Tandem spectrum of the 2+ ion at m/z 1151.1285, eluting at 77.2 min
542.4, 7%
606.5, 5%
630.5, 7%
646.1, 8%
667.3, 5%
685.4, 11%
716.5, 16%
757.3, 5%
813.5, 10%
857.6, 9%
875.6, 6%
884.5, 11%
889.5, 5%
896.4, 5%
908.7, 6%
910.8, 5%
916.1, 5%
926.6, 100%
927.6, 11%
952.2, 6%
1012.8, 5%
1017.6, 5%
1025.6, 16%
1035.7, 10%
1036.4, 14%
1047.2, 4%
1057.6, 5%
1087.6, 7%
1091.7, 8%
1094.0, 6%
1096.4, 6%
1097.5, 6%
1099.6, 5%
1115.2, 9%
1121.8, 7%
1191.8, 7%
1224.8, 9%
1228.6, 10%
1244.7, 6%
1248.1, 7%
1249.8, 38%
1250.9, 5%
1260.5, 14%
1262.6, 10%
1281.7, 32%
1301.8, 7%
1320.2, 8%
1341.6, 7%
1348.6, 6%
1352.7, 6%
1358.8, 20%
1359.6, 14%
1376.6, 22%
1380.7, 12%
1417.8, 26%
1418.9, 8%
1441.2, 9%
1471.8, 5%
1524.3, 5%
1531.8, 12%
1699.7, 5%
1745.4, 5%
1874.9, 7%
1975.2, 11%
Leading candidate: NEAINLDNPAPLLLGGIYYLK
How sure: probable
Mods: none
Elemental formula: C107H169N25O31
Theoretical neutral mass: 2300.2416 Da
Error: +0.4 ppm
Bonds covered: 8 of 20
Protein match: Hook complex protein, conserved (TCDM_03461, V5B3J6)
Residues: 278-298
Neutral mass: 2300.242 Da
Matched peaks: 542.4: b5; 813.5: y7; 884.5: b8; 926.6: y8; 927.6: y8 iso1; 1094.0: y20²⁺; 1244.7: b12-H2O; 1249.8: y11; 1250.9: y11 iso1; 1262.6: b12; 1358.8: b13-NH3; 1359.6: b13-NH3 iso1; 1417.8: y13; 1418.9: y13 iso1; 1471.8: b14-NH3; 1531.8: y14

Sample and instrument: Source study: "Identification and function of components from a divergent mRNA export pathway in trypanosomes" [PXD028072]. Organism: Trypanosoma cruzi Dm28c. Conditions of this sample: strain: Dm28c; genotype: wild type. Digestion enzyme: trypsin. The spectra were recorded on LTQ Orbitrap XL ETD. Fragment masses are of low resolution, good to about 0.5 m/z.